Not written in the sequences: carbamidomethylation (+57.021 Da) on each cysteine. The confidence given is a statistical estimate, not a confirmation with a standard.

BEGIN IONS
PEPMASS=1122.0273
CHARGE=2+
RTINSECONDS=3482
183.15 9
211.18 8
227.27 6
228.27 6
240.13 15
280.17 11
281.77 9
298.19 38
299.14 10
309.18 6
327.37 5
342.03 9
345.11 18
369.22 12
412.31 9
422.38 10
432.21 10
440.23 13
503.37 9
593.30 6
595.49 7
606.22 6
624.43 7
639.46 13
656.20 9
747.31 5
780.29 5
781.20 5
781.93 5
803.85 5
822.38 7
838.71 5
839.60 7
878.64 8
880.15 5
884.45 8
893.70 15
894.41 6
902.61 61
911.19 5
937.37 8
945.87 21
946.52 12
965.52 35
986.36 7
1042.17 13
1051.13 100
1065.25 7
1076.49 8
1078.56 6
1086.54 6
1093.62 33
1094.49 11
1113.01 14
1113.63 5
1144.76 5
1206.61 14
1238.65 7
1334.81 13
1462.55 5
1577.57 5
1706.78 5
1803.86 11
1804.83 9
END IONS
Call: AAPLSPEDQQIQSMEDASPTK [99%]
Mass error: -1.0 ppm
Backbone bonds with an ion: 17 of 20
Stretches of unproven order: E15-D16, P19-K21
Peak identities: y19 2+ 1051.13, y16 2+ 902.61, y9 965.52, y10 1093.62, y17 2+ 945.87, y3 345.11, b3 240.13, y16-H2O 2+ 893.70, prec-H2O 2+ 1113.01, y11 1206.61, y12 1334.81, b5 440.23, y19-H2O 2+ 1042.17, y10 13C 1094.49, y16 1803.86, y4 432.21, b5-H2O 422.38, y16 13C 1804.83, a5 412.31, y5 503.37, y8 878.64, y10-NH3 1076.49, y20 2+ 1086.54, y3-H2O 327.37, y14 1577.57, y13 1462.55, y7 747.31, y15 1706.78

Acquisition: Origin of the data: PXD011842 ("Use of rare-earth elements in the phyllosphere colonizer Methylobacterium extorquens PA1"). Taxon: Methylorubrum extorquens PA1. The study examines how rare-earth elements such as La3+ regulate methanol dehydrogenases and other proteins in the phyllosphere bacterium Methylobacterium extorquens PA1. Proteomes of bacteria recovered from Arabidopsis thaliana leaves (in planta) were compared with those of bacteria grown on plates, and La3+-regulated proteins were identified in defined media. Experimental condition: strain: PA1; material: bacterial cells. Proteolytic enzyme: trypsin. Run on Orbitrap Fusion, fragmented with HCD. Low-resolution MS/MS; allow 0.5 m/z on fragment masses.